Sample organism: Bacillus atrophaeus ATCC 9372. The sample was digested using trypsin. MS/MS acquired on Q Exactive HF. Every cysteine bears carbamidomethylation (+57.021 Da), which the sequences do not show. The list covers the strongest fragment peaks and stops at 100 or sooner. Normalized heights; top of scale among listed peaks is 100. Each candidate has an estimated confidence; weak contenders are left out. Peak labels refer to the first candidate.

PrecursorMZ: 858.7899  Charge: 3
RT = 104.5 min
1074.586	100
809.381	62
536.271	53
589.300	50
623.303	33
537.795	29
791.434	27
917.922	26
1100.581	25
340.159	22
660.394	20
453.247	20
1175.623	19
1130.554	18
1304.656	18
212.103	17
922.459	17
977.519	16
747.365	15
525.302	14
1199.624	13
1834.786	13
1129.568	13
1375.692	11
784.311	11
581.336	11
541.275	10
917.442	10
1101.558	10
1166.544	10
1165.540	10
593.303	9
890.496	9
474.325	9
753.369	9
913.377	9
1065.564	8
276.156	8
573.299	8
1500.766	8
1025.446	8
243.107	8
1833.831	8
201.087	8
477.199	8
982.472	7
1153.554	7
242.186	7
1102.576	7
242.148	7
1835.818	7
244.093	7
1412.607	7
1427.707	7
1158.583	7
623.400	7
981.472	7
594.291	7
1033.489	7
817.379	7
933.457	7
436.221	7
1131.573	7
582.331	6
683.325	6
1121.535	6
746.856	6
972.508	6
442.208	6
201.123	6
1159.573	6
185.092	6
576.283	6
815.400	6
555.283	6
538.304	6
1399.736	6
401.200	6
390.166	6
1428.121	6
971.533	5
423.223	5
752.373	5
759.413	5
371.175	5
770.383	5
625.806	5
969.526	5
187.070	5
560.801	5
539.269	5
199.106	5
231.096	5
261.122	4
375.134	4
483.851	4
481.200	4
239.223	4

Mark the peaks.
474.33: y(4) | 660.39: y(6) | 791.43: y(7) | 890.50: y(8) | 977.52: y(9) | 1074.59: y(10) | 537.80: y(10)++ | 1175.62: y(11) | 1304.66: y(12) | 1375.69: y(13) | 242.19: b(2) | 971.53: b(9) | 1100.58: b(10) | 1199.62: b(11) | 1399.74: b(13) | 1500.77: b(14) | 1101.56: b(21)++ | 1158.58: y(22)-NH3++ | 401.20: internal VAET

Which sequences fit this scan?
{"IKTLNACGIEVAETPSVMGETLIK": "99%"}

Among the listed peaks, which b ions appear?
b2, b9, b10, b11, b13, b14 and b21.

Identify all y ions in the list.
y4, y6, y7, y8, y9, y10, y11, y12 and y13.

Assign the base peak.
m/z 1074.586, ion y(10), the last 10 residues (PSVMGETLIK), charge 1+.